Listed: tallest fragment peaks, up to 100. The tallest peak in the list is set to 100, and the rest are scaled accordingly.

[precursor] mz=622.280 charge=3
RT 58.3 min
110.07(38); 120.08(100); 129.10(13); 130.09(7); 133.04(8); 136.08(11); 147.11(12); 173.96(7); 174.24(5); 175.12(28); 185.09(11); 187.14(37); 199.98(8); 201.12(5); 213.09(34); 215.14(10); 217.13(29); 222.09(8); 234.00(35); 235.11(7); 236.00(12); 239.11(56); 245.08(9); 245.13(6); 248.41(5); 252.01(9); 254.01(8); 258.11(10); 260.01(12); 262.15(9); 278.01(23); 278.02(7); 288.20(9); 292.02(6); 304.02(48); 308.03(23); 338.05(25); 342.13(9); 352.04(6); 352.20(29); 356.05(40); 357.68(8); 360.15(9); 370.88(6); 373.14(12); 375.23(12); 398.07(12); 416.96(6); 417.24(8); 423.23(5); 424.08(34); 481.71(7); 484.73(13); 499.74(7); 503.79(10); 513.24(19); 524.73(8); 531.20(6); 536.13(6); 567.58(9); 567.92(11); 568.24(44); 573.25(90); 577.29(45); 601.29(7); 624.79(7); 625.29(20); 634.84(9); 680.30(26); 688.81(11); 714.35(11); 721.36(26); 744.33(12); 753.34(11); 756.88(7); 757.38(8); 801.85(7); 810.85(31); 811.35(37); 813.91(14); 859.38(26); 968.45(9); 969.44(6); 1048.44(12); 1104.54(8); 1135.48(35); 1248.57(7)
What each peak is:
  175.12 y1
  262.15 y2
  375.23 y3
  577.29 y5
  714.35 y6
  357.68 y6++
  1048.44 y9
  524.73 y9++
  1135.48 y10
  568.24 y10++
  1248.57 y11
  624.79 y11++
  688.81 y12++
  753.34 y13++
  810.85 y14++
  859.38 y15++
  573.25 y15+++
  245.13 b2
  360.15 b3
  680.30 y12-NH3++
  744.33 y13-H2O++
  801.85 y14-H2O++
  217.13 a2
  342.13 internal PDE
  373.14 internal DEQ
  110.07 Imm-H
  120.08 Imm-F
  133.04 Imm-C(cam)
  811.35 y14++ iso1
Call: FPDEQLSSSC[Carbamidomethyl]HSDLSR (prob. 0.90)
PTMs: carbamidomethylation on C10; Elemental formula: C76H117N23O30S; Calculated mass: 1863.8057 Da; Explained intensity: 45%; Bond coverage: 12 of 15; Source protein: Dipeptidase 2 (DPEP2, Q9H4A9); Position in protein: 417-432; Species: Homo sapiens; Measured neutral mass: 1863.818 Da

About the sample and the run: The sample is from Homo sapiens. Recorded for this sample: extract: depleted plasma, basic reversed-phase peptide fraction; fraction: 4. Digested with trypsin. Ions fragmented via HCD.